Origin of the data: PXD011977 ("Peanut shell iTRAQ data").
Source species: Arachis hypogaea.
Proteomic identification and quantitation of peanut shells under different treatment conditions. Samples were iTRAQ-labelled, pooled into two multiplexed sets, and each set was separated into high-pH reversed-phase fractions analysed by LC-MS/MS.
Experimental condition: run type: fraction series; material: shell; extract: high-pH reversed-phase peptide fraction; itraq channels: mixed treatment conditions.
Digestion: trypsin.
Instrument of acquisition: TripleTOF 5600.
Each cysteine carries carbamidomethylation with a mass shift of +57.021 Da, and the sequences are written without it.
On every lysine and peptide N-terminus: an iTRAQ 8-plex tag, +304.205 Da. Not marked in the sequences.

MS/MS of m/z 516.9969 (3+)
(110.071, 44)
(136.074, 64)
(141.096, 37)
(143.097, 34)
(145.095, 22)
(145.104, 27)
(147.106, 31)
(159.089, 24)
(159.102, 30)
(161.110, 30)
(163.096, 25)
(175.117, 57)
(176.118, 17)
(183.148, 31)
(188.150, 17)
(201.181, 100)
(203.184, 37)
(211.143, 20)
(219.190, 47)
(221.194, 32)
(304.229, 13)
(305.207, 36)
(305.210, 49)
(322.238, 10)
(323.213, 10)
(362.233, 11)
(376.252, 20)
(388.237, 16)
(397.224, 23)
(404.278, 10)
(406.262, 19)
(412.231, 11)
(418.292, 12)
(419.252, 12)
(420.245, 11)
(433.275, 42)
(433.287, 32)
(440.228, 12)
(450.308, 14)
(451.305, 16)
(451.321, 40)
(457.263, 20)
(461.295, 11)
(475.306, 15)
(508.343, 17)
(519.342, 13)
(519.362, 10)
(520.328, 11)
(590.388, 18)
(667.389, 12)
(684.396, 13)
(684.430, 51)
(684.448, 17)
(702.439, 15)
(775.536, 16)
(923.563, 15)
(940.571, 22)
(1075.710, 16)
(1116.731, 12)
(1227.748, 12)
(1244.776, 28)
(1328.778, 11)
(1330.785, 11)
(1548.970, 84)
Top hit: QKPIWLR [probable, 90%]
Modifications: only the fixed ones
Calculated mass: 1547.9761 Da
Precursor mass error: -4.7 ppm
Intensity explained: 17%
Backbone bonds with an ion: 4 of 6
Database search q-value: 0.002
From protein: Heat shock protein (DS421_19g675950, A0A6B9VEY1)
Species: Arachis hypogaea
Neutral mass: 1547.969 Da
Order not fixed by the main ion series: P3-I4, W5-L6
Peak assignments: 175.12 is y1 | 433.28 is b1 | 433.29 is b2 2+ | 457.26 is y3-NH3 | 667.39 is y5-NH3 | 684.43 is y5 | 1075.71 is b4 | 1116.73 is y6 | 1244.78 is b5-NH3